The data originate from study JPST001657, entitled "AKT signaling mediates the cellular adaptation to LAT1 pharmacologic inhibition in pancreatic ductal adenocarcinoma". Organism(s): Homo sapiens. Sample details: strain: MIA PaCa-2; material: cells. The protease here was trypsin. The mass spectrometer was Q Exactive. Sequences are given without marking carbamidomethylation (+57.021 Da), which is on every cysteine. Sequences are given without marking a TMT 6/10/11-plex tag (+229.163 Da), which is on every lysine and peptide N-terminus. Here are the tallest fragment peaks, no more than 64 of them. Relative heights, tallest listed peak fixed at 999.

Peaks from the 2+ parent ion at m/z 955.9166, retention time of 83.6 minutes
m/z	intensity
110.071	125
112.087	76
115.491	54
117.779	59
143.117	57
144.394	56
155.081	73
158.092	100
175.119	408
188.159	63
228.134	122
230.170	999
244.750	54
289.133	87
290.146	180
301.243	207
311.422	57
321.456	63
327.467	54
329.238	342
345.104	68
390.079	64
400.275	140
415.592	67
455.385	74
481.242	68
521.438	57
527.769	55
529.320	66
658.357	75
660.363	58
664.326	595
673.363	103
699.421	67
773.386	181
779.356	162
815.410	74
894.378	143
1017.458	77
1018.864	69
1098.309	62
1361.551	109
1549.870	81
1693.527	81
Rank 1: VAEEDEDDDGGIMMR [99%]
Calculated monoisotopic mass: 1909.8236 Da; Precursor error: -2.6 ppm; Backbone bonds with an ion: 10 of 14; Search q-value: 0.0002; Species: Homo sapiens
Peak identities: 175.119 (y1), 664.326 (y6), 779.356 (y7), 894.378 (y8), 329.238 (b1), 400.275 (b2), 529.320 (b3), 658.357 (b4), 773.386 (b5), 1017.458 (b7), 1361.551 (b11), 158.092 (y1-NH3), 289.133 (y2-NH3), 301.243 (a1), 228.134 (internal GGI), 345.104 (internal DDGG), 112.087 (imm R-NH3), 230.170 (tag ion)